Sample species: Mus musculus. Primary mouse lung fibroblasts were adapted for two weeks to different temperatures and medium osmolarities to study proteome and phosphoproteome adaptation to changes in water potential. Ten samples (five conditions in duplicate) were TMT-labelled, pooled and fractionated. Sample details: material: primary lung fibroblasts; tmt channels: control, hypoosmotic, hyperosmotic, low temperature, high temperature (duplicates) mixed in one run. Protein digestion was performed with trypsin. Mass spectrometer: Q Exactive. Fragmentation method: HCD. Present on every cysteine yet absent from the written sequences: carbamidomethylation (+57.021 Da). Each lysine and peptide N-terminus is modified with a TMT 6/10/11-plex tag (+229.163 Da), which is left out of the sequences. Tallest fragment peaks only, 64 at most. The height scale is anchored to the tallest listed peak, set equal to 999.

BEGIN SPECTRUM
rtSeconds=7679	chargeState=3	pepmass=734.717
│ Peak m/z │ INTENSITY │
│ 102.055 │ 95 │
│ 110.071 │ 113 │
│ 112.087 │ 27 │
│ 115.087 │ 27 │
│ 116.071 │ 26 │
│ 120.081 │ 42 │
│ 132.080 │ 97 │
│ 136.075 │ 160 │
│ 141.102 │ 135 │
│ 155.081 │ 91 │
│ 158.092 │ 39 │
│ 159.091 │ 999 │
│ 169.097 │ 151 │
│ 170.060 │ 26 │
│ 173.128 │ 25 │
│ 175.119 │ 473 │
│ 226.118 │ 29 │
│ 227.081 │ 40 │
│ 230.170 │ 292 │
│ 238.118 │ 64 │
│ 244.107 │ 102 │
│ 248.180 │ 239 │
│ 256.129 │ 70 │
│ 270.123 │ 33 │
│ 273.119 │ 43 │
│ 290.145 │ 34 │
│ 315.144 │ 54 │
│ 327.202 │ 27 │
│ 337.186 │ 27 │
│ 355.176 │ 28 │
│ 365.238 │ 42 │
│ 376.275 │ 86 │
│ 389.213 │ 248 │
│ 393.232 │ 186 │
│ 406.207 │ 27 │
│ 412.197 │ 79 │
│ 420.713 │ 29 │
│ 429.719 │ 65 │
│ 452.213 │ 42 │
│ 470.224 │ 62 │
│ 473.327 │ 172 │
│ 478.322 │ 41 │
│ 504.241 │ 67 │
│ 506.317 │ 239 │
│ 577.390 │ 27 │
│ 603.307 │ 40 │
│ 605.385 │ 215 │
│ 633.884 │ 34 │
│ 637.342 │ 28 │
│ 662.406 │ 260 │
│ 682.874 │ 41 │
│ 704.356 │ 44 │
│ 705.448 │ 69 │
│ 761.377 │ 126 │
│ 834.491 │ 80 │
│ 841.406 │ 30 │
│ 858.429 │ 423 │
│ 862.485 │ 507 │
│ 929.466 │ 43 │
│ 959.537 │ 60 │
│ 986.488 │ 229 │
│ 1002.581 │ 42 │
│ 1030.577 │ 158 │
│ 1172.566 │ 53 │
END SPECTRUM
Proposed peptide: YLVGAEPAWGAPGTVDVDR - 99%
Mods: only the fixed ones
Chemical formula: C97[13C]4H153N24[15N]O30
Bond coverage: 17 of 18
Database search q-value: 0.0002
Organism: Mus musculus
Neutral mass: 2201.129 Da
Order taken from the database: A5-E6
Peak annotations: 175.119 y1, 290.145 y2, 389.213 y3, 504.241 y4, 603.307 y5, 704.356 y6, 761.377 y7, 858.429 y8, 429.719 y8(2+), 929.466 y9, 986.488 y10, 1172.566 y11, 393.232 b1, 506.317 b2, 605.385 b3, 662.406 b4, 862.485 b6, 959.537 b7, 1030.577 b8, 158.092 y1-NH3, 273.119 y2-NH3, 244.107 y4-NH3(2+), 841.406 y8-NH3, 420.713 y8-H2O(2+), 365.238 a1, 478.322 a2, 577.390 a3, 834.491 a6, 1002.581 a8, 141.102 int. PA-CO, 155.081 int. PG, 169.097 int. PA, 226.118 int. GAP, 238.118 int. PGT-H2O, 256.129 int. PGT, 315.144 int. AWG, 355.176 int. PAW, 412.197 int. PAWG, 470.224 int. PGTVD, 102.055 imm(E), 112.087 imm(R-NH3), 136.075 imm(Y), 159.091 imm(W), 230.170 whole tag